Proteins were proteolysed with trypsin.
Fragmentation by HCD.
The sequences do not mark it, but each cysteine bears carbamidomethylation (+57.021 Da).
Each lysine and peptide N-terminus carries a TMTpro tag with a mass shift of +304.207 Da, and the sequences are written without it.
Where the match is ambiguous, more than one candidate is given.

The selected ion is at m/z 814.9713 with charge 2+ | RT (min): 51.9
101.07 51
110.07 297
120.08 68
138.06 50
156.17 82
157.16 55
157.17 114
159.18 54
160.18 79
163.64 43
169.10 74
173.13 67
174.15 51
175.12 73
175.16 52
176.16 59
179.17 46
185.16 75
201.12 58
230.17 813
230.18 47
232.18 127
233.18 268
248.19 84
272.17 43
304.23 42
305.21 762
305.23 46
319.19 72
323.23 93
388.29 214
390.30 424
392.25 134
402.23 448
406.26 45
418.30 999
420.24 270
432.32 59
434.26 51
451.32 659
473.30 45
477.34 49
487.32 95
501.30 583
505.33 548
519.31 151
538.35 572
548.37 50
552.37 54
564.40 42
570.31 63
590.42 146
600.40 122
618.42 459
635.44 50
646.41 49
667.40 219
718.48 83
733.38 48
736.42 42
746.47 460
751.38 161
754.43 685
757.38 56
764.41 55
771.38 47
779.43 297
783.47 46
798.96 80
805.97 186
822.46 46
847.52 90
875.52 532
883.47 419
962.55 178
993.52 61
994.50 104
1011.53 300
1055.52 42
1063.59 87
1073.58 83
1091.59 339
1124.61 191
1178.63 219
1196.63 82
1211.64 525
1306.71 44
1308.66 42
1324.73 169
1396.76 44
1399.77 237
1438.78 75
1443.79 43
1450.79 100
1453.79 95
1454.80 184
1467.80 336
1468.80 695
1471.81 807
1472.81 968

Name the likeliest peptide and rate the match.
LSLQESESK, probability 99%

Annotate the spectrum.
| m/z | ion |
|---|---|
| 101.07 | imm(Q) |
| 173.13 | internal SL-CO |
| 201.12 | internal SL |
| 305.21 | intact tag |
| 390.30 | a1 |
| 418.30 | b1 |
| 451.32 | y1 |
| 477.34 | a2 |
| 487.32 | b2-H2O |
| 505.33 | b2 |
| 538.35 | y2 |
| 590.42 | a3 |
| 600.40 | b3-H2O |
| 618.42 | b3 |
| 667.40 | y3 |
| 718.48 | a4 |
| 736.42 | y4-H2O |
| 746.47 | b4 |
| 754.43 | y4 |
| 805.97 | parent-H2O²⁺ |
| 847.52 | a5 |
| 875.52 | b5 |
| 883.47 | y5 |
| 962.55 | b6 |
| 993.52 | y6-H2O |
| 994.50 | y6-NH3 |
| 1011.53 | y6 |
| 1063.59 | a7 |
| 1073.58 | b7-H2O |
| 1091.59 | b7 |
| 1124.61 | y7 |
| 1178.63 | b8 |
| 1211.64 | y8 |

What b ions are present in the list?
b1, b2, b3, b4, b5, b6, b7 and b8.

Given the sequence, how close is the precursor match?
The theoretical value, m/z 814.9712, yields a relative error of +0.2 ppm.